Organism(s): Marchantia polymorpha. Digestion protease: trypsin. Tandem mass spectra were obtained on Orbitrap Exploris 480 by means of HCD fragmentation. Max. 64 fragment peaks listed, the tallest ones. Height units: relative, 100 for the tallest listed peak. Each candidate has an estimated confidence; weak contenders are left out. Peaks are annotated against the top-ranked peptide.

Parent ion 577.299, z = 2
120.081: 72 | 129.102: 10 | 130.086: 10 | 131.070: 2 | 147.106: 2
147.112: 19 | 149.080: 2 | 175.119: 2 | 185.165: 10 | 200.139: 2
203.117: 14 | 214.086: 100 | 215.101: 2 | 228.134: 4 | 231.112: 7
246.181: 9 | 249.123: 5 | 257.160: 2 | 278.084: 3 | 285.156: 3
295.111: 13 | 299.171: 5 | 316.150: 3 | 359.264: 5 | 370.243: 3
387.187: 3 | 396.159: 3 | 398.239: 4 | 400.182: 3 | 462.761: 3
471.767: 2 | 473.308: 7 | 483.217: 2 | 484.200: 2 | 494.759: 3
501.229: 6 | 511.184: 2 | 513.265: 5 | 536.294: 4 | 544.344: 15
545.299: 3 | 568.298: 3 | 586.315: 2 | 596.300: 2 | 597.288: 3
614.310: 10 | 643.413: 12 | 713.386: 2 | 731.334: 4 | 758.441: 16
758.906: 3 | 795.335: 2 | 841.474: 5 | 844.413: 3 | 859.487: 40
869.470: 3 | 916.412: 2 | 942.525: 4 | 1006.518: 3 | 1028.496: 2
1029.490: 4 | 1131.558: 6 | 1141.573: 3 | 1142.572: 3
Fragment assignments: y1 at 147.11; y2 at 246.18; y3 at 359.26; y4 at 473.31; y5 at 544.34; y6 at 643.41; y7 at 758.44; y8 at 859.49; y9 at 1006.52; b2 at 295.11; b3 at 396.16; b4 at 511.18; b7 at 795.34; y1-H2O at 129.10; y1-NH3 at 130.09; y8-H2O at 841.47; y9-CH4SO at 942.53; y9-H2O²⁺ at 494.76; b2-CH4SO at 231.11; b7-CH4SO at 731.33; b8-CH4SO at 844.41; p-CH4SO²⁺ at 545.30; p-H2O²⁺ at 568.30; int. NL-CO at 200.14; int. DV at 215.10; int. NL at 228.13; int. VAN at 285.16; int. ANL at 299.17; int. TDV at 316.15; int. TDVA at 387.19; int. VANL at 398.24; int. DVAN at 400.18; immonium F at 120.08
Sequence: FM[Oxidation]TDVANLVK
Confidence in the match: 99%
Not ruled out: -
Elemental formula: C51H84N12O16S
Explained intensity: 58%
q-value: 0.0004
From protein: Biotin carboxyl carrier protein of acetyl-CoA carboxylase (AXG93_3932s1090, A0A176VKB0)
Species: Marchantia polymorpha
Precursor neutral mass: 1152.583 Da
Termini: one end was not made by the enzyme